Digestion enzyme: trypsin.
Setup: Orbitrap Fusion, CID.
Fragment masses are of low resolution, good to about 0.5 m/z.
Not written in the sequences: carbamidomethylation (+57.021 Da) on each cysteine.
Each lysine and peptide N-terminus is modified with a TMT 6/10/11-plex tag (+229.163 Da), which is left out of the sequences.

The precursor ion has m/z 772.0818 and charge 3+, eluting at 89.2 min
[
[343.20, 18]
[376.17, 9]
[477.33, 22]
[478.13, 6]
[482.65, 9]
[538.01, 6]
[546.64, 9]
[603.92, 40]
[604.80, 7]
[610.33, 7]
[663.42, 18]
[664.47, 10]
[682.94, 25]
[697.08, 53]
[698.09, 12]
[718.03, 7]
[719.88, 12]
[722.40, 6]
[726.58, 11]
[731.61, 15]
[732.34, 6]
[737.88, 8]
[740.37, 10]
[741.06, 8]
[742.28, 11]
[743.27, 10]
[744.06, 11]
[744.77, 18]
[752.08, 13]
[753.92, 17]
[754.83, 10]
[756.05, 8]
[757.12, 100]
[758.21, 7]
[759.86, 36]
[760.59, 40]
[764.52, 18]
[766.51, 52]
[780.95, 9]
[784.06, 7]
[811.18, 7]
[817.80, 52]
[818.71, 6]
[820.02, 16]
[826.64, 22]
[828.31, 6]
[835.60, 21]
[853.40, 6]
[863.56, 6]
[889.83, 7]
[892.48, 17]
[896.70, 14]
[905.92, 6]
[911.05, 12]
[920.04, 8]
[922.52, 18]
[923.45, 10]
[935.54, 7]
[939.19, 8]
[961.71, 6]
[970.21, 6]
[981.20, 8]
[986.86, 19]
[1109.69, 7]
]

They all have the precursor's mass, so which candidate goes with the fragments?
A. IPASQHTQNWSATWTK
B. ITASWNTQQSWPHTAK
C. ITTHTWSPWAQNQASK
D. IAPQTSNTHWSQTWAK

A = IPASQHTQNWSATWTK. Matched ions (b and y): 17 for A, 5 for B, 7 for C and 8 for D.

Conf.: very strong
Marked peaks:
m/z 376.17: y1 +K
m/z 477.33: y2 +T
m/z 663.42: y3 +W
m/z 764.52: y4 +T
m/z 922.52: y6 +SA
m/z 343.20: b1 +I
m/z 863.56: b6
m/z 603.92: b9 2+ +TQN
m/z 697.08: b10 2+ +W
m/z 740.37: b11 2+ +S
m/z 826.64: b13 2+ +AT
m/z 970.21: b15 2+ +WT
m/z 731.61: b11-H2O 2+
m/z 726.58: y10 2+ or b5
m/z 835.60: y5 or a6
m/z 478.13: y2 13C
m/z 664.47: y3 13C
m/z 923.45: y6 13C